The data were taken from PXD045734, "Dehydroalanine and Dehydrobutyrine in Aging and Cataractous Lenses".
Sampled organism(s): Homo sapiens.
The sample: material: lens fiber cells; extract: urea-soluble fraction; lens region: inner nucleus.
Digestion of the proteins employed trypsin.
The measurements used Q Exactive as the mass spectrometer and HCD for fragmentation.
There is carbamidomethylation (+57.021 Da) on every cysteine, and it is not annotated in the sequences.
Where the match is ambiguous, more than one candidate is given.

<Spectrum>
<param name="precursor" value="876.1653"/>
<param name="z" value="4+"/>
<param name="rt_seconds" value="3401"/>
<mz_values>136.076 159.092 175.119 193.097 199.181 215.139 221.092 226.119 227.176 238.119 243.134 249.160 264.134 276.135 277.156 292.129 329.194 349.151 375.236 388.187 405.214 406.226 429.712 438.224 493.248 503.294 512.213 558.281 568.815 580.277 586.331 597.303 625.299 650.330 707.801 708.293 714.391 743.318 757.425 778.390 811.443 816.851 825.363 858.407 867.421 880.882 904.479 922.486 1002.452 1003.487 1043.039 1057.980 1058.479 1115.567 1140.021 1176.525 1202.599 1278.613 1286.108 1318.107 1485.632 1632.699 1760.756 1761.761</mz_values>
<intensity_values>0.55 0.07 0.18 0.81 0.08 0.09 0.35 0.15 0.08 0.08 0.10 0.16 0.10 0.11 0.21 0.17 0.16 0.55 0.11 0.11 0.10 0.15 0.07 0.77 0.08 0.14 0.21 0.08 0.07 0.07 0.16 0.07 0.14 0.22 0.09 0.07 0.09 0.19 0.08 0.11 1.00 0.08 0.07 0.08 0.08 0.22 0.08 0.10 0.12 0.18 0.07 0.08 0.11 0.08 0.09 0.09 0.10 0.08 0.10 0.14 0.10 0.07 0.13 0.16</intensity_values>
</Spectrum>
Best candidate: GYQYLLEPGDFRHW(diox)NEWGAFQPQM(ox)QSLR
Assignment confidence: 40%
Other contenders: GYQYLLEPGDFRHWNEW(diox)GAFQPQM(ox)QSLR, 40%
These differ only in where the modification sits.
Neutral mass: 3500.632 Da
Fragment matches, taking the likeliest candidate:
136.076: imm(Y)
159.092: imm(W)
175.119: y1
193.097: a2
199.181: int. LL-CO
215.139: int. LE-CO
221.092: b2
226.119: int. QP
227.176: int. LL
243.134: int. LE
249.160: int. YL-CO
264.134: int. YQ-CO
276.135: int. FQ
277.156: int. YL
292.129: int. YQ
349.151: b3
375.236: y3
405.214: int. QYL
406.226: y7-CH4SO++
429.712: y7-NH3++
438.224: y7++
493.248: y8-H2O++
503.294: y4
512.213: b4
586.331: y5-CH4SO
597.303: a5
625.299: b5
650.330: y5
714.391: y6-CH4SO
778.390: y6
811.443: y7-CH4SO
858.407: y7-NH3
867.421: b7
1176.525: b19++
1286.108: y21-CH4SO++
1318.107: y21++